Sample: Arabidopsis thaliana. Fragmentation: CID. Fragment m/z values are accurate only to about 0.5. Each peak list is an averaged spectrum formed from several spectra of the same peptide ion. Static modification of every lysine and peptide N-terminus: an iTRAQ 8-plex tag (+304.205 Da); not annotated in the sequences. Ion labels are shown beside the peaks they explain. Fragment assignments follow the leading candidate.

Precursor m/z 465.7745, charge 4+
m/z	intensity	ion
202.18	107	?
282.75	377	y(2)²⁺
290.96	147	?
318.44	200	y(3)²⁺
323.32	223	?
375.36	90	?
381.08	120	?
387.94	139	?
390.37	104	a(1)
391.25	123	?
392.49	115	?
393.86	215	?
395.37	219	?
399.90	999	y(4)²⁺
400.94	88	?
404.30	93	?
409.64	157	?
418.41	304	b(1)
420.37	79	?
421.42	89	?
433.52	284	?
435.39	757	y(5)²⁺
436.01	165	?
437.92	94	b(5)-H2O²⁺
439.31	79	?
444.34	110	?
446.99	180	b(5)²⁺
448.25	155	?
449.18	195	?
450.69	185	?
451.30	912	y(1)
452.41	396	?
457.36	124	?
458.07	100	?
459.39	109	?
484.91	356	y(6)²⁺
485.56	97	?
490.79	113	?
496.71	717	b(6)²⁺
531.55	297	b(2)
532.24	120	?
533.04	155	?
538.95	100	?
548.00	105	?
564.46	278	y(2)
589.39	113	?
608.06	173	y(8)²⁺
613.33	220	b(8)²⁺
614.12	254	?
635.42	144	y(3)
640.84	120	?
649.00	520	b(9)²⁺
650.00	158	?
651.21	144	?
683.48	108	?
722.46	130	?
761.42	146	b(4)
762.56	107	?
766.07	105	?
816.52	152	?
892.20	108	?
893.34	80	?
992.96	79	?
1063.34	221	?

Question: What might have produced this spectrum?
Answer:
  LIDDMVAYALK (99%)